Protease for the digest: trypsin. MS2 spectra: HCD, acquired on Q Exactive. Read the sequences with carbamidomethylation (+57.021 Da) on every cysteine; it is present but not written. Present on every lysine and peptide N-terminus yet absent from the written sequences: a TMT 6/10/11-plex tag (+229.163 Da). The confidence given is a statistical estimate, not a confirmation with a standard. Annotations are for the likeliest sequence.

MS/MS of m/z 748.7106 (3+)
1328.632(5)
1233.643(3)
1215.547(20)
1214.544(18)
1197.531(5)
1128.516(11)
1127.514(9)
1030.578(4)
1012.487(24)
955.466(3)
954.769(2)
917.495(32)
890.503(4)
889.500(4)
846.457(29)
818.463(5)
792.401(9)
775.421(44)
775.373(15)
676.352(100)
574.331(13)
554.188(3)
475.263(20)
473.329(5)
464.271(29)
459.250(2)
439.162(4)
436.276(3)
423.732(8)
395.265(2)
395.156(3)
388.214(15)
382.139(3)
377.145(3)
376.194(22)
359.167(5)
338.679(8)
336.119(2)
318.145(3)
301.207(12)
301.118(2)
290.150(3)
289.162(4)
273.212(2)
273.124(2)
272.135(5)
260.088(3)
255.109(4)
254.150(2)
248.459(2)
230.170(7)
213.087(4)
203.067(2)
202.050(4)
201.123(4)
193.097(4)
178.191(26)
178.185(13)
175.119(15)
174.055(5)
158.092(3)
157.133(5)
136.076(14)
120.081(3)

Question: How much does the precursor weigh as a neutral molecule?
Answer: Neutral mass: 2243.110 Da; formula: (m/z − 1.00728) × 3.

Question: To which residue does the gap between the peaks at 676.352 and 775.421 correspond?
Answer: Difference 99.069, in line with valine (V) (residue mass 99.068).

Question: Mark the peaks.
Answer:
y1	175.12
y2	289.16
y3	376.19
y4	475.26
y5	574.33
y6	792.40
y7	955.47
y8	1012.49
y9	1127.51
y10	1214.54
b1	301.21
b2	464.27
b4	676.35
b5	775.42
b6	846.46
b7	917.50
b8	1030.58
y1-17	158.09
y2-17	272.14
y3-17	359.17
y6-17	775.37
a1	273.21
a2	436.28
a6	818.46
a7	889.50
LS internal	201.12
SD internal	203.07
PD internal	213.09
SDG internal	260.09
W(diox)V-28 internal	290.15
W(diox)V internal	318.15
DGY internal	336.12
YW(diox) internal	382.14
GYW(diox) internal	439.16
DGYW(diox) internal	554.19
immonium Y	136.08
whole tag	230.17
a7 iso1	890.50
y9 iso1	1128.52
y10 iso1	1215.55

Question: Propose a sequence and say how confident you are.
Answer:
* AYPDVAALSDGYW(diox)VVSNR (probable)

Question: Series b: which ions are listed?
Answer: b1, b2, b4, b5, b6, b7 and b8.

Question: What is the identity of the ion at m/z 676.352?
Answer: That peak, m/z 676.352, is b4: the first 4 residues (AYPD), charge 1+.

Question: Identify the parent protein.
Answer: Tripeptidyl-peptidase 1 (TPP1, O14773), residues 448 to 465.